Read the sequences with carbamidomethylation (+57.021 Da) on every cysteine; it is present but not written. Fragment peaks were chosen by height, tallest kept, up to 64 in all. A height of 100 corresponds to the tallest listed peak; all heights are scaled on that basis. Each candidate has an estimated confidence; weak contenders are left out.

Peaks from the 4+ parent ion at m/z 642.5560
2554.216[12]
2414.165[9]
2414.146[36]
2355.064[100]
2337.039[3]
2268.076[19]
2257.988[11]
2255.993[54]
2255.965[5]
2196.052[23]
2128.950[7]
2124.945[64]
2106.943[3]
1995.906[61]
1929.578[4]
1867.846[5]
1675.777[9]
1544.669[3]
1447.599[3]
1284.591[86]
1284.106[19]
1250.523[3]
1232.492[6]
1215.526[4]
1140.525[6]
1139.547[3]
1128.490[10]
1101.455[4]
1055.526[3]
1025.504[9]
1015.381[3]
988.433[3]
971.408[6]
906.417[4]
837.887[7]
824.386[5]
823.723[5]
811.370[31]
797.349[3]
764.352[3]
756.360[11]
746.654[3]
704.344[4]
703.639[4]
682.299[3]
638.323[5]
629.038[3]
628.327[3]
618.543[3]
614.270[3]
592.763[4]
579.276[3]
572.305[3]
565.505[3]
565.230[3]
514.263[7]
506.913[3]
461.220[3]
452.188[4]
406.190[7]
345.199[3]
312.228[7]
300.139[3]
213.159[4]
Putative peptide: VLVMEGAGHPCYLDK[hydroxyisobutyryl]PDEWHK
Match confidence: low
Ions assigned: 213.159 [b2] | 312.228 [b3] | 406.190 [y6^2] | 572.305 [b5] | 811.370 [y6] | 1025.504 [y7] | 1128.490 [y18^2] | 1140.525 [y8] | 1284.106 [precursor^2] | 1867.846 [y14] | 1995.906 [y16] | 2106.943 [y17-H2O] | 2124.945 [y17] | 2255.993 [y18] | 2337.039 [y19-H2O] | 2355.064 [y19]

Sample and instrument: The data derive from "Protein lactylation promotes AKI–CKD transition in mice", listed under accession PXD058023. This one is from Mus musculus. The digesting enzyme was trypsin. Tandem mass spectra were obtained on timsTOF Pro. Processing: isotope clusters collapsed and converted to charge 1; other peaks left as measured.